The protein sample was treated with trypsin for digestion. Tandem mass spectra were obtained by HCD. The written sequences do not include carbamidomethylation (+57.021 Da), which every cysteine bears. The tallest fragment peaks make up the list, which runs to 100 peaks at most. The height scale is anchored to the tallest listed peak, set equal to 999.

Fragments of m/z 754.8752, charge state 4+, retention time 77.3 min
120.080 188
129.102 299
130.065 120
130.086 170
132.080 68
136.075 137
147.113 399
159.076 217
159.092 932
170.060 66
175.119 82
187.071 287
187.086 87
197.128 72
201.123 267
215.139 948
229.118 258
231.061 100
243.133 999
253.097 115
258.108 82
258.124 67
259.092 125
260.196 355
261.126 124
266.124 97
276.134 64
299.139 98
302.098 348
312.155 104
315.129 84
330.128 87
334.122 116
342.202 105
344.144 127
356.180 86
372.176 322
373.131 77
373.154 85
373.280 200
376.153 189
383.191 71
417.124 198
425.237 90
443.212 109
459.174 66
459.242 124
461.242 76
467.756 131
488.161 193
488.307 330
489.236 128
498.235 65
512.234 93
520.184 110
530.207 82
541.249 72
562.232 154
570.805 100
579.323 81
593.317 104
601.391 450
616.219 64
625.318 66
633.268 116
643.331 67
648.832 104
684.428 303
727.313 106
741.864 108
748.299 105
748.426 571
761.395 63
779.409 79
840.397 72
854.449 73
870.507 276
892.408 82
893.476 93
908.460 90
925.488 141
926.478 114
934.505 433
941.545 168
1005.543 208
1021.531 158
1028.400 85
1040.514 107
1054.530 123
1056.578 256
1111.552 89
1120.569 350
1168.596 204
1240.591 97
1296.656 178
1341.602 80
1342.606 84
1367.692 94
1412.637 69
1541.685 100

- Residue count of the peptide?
  Residues: 26.

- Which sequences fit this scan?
  LEEASLLHQFQADADDIDAWM[Oxidation]LDILK
Match confidence: 0.99

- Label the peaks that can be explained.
  immonium F = 120.080; y1-18 = 129.102; y1-17 = 130.086; y1 = 147.113; internal-AS = 159.076; immonium W = 159.092; internal-AD = 187.071; internal-SL = 201.123; a2 = 215.139; internal-DI = 229.118; internal-DD = 231.061; b2 = 243.133; internal-ADA = 258.108; internal-AW = 258.124; internal-EE = 259.092; y2 = 260.196; internal-M[Oxidation]L = 261.126; internal-HQ = 266.124; internal-QF = 276.134; internal-DAD = 302.098; internal-QAD = 315.129; internal-EEA = 330.128; internal-WM[Oxidation] = 334.122; internal-LDI = 342.202; internal-DDI = 344.144; b3 = 372.176; y3 = 373.280; internal-M[Oxidation]LD = 376.153; internal-DADD = 417.124; b4 = 443.212; internal-DDID = 459.174; y7-17^2 = 459.242; y7^2 = 467.756; y4 = 488.307; internal-M[Oxidation]LDI = 489.236; b5-18 = 512.234; internal-DAWM[Oxidation] = 520.184; internal-HQFQ = 541.249; internal-WM[Oxidation]LD = 562.232; y5 = 601.391; b6-18 = 625.318; b6 = 643.331; b11^2 = 648.832; y6-64 = 684.428; b13^2 = 741.864; y6 = 748.426; y7-64 = 870.507; b16^2 = 892.408; b8 = 893.476; y7 = 934.505; y8-64 = 941.545; y8 = 1005.543; b9 = 1021.531; y9 = 1120.569; b10 = 1168.596; b11 = 1296.656; b12 = 1367.692

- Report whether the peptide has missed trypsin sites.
  No, none.

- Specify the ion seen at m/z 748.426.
  Ion y6 is the peak at m/z 748.426: the last 6 residues (MLDILK), charge 1+.

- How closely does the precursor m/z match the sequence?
  Since the calculated m/z is 754.8707, the error works out to +6.0 ppm.

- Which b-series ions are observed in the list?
  b2, b3, b4, b6, b8, b9, b10, b11, b12, b13 and b16.